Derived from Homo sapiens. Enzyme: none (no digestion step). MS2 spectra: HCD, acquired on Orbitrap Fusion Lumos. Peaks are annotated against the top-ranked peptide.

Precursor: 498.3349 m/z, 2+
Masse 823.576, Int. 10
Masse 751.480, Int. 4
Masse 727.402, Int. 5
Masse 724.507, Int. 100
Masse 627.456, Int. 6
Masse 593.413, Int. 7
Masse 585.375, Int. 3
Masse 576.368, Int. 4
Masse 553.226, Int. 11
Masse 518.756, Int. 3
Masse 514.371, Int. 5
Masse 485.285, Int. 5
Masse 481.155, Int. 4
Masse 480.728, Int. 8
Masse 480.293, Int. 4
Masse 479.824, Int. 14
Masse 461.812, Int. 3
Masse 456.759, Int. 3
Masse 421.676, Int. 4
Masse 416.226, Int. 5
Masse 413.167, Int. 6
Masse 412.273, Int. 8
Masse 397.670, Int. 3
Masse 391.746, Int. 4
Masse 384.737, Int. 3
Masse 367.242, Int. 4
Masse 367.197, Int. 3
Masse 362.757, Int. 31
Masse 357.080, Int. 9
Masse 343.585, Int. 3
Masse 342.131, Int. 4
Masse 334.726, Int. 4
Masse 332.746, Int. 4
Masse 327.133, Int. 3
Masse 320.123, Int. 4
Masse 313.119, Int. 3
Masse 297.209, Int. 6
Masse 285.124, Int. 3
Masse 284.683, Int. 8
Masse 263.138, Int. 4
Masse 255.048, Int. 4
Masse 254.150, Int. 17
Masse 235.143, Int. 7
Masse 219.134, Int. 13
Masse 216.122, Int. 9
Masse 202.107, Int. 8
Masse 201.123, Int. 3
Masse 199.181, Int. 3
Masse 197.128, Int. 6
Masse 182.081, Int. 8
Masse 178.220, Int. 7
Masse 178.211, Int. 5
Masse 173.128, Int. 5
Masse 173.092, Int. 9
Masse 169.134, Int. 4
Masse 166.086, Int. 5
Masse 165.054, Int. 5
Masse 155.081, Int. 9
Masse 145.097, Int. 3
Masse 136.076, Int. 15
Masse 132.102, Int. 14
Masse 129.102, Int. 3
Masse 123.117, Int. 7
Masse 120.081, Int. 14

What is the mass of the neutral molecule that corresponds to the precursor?
By the relation M = (m/z − 1.00728) × 2, M is 994.655 Da.

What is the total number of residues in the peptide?
Peptide length = 9 residues.

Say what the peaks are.
y1 at 132.10 | y4 at 514.37 | y5 at 627.46 | y6 at 724.51 | y6²⁺ at 362.76 | y7 at 823.58 | b2 at 173.09 | b7 at 751.48 | b2-H2O at 155.08 | b3-H2O at 254.15 | b7-H2O²⁺ at 367.24 | a2 at 145.10 | internal VP-CO at 169.13 | internal TV-CO at 173.13 | internal VP at 197.13 | internal TV at 201.12 | internal PIRLI at 593.41

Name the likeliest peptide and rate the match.
ATVPIRLII
Certainty: 99%
Lower-ranked matches: none

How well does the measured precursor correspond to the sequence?
Taking 498.3342 as the calculated m/z, the error equals +1.3 ppm.

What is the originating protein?
Centrosomal protein of 192 kDa (CEP192, Q8TEP8), residues 1528 to 1536.